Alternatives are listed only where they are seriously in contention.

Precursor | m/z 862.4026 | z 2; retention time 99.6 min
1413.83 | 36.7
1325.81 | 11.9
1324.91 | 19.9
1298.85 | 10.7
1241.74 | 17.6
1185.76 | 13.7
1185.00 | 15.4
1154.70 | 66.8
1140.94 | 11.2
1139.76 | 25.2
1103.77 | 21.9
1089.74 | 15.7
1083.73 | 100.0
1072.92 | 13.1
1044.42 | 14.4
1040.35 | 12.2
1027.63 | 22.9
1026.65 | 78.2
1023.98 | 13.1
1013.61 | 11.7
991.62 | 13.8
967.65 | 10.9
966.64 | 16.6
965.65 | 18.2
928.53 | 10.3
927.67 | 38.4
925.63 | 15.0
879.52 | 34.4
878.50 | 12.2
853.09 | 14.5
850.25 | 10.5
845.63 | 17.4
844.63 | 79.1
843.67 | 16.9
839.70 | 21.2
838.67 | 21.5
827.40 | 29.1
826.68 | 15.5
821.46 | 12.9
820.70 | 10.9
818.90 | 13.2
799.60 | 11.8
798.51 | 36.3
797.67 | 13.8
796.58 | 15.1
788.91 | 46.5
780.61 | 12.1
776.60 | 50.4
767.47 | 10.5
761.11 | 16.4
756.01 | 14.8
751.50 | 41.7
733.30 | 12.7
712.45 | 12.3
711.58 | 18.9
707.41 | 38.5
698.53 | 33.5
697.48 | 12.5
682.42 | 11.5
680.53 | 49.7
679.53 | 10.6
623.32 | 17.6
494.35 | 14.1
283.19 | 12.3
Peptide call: FYN(deam)GSAGFQAGEFTVK
Estimated confidence: 0.98
Modifications: deamidation on N3
Theoretical neutral mass: 1722.7890 Da
Mass error: +1.0 ppm
Explained intensity: 45%
Backbone bonds with an ion: 11 of 15
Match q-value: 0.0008
Organism: Staphylococcus aureus
Observed mass: 1722.791 Da
Order taken from the database: G11-E12, F13-K16
Fragment assignments:
1413.83 | 36.7 y_14
1325.81 | 11.9 ?
1324.91 | 19.9 ?
1298.85 | 10.7 y_13
1241.74 | 17.6 y_12
1185.76 | 13.7 ?
1185.00 | 15.4 ?
1154.70 | 66.8 y_11
1140.94 | 11.2 ?
1139.76 | 25.2 ?
1103.77 | 21.9 ?
1089.74 | 15.7 ?
1083.73 | 100.0 y_10
1072.92 | 13.1 ?
1044.42 | 14.4 b_10
1040.35 | 12.2 ?
1027.63 | 22.9 y_9 13C
1026.65 | 78.2 y_9
1023.98 | 13.1 ?
1013.61 | 11.7 ?
991.62 | 13.8 ?
967.65 | 10.9 ?
966.64 | 16.6 ?
965.65 | 18.2 ?
928.53 | 10.3 ?
927.67 | 38.4 ?
925.63 | 15.0 ?
879.52 | 34.4 y_8
878.50 | 12.2 ?
853.09 | 14.5 ?
850.25 | 10.5 ?
845.63 | 17.4 ?
844.63 | 79.1 ?
843.67 | 16.9 ?
839.70 | 21.2 ?
838.67 | 21.5 ?
827.40 | 29.1 b_8-H2O
826.68 | 15.5 ?
821.46 | 12.9 ?
820.70 | 10.9 ?
818.90 | 13.2 ?
799.60 | 11.8 ?
798.51 | 36.3 ?
797.67 | 13.8 ?
796.58 | 15.1 ?
788.91 | 46.5 y_15++
780.61 | 12.1 ?
776.60 | 50.4 ?
767.47 | 10.5 ?
761.11 | 16.4 ?
756.01 | 14.8 ?
751.50 | 41.7 y_7
733.30 | 12.7 ?
712.45 | 12.3 ?
711.58 | 18.9 ?
707.41 | 38.5 y_14++
698.53 | 33.5 b_7
697.48 | 12.5 ?
682.42 | 11.5 ?
680.53 | 49.7 y_6
679.53 | 10.6 ?
623.32 | 17.6 b_6-H2O
494.35 | 14.1 y_4
283.19 | 12.3 a_2

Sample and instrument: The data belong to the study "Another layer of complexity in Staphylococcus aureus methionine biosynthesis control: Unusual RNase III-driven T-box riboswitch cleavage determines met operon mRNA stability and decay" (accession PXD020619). Organism(s): Staphylococcus aureus subsp. aureus str. Newman. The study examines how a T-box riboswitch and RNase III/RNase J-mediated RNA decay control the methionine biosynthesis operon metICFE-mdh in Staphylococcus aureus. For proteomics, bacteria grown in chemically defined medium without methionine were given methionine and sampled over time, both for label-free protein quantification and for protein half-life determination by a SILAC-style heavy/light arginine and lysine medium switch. Protein cleavage by trypsin. Which fragmentation method? CID. Fragment m/z values are accurate only to about 0.5.